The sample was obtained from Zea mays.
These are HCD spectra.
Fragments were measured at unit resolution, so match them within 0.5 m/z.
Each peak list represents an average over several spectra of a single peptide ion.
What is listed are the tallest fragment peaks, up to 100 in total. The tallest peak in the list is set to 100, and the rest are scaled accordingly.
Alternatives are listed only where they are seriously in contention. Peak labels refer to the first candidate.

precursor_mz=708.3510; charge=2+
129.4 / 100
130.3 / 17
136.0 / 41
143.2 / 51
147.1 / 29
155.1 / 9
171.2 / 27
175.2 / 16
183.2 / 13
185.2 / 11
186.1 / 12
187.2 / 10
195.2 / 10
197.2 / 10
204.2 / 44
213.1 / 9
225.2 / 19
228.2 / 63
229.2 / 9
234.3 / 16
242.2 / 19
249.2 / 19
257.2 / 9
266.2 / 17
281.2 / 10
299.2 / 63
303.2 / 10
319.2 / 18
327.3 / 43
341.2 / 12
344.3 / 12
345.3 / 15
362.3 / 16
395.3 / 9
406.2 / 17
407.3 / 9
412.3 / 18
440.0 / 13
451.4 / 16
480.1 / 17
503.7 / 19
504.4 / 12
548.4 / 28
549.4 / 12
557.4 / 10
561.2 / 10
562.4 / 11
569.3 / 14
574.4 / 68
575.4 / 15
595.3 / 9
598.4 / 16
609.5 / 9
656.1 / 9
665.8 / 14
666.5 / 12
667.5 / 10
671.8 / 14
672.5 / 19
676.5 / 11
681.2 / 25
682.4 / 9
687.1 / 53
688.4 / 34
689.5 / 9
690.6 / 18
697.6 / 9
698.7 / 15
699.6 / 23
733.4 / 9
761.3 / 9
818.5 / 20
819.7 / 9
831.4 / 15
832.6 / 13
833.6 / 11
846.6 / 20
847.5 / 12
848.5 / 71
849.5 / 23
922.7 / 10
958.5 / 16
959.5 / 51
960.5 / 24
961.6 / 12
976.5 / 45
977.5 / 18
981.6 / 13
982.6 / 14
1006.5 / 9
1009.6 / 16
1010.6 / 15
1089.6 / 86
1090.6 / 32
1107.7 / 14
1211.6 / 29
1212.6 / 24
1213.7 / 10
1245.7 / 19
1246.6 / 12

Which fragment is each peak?
| m/z | ion |
|---|---|
| 147.1 | y1+ +K |
| 234.3 | y2+ +S |
| 362.3 | y3+ +Q |
| 574.4 | y5+ +PD |
| 688.4 | y6+ +N |
| 848.5 | y7+ +C[+57.0215] |
| 976.5 | y8+ +Q |
| 1089.6 | y9+ +I |
| 1245.7 | y11+ +GV |
| 171.2 | b2+ +GI |
| 228.2 | b3+ +G |
| 327.3 | b4+ +V |
| 344.3 | y3-H2O+ |
| 831.4 | y7-NH3+ |
| 958.5 | y8-H2O+ |
| 959.5 | y8-NH3+ |
| 143.2 | a2+ |
| 299.2 | a4+ |
| 412.3 | a5+ |
| 699.6 | prec-H2O++ |
| 575.4 | y5+ isotope |
| 689.5 | y6+ isotope |
| 849.5 | y7+ isotope |
| 960.5 | y8-NH3+ isotope |
| 977.5 | y8+ isotope |
| 1090.6 | y9+ isotope |
| 1246.6 | y11+ isotope |

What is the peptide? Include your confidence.
  GIGVIQC[+57.0215]NPDQSK (prob. 0.99)

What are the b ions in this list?
b2, b3 and b4.

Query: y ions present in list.
y1, y2, y3, y5, y6, y7, y8, y9 and y11.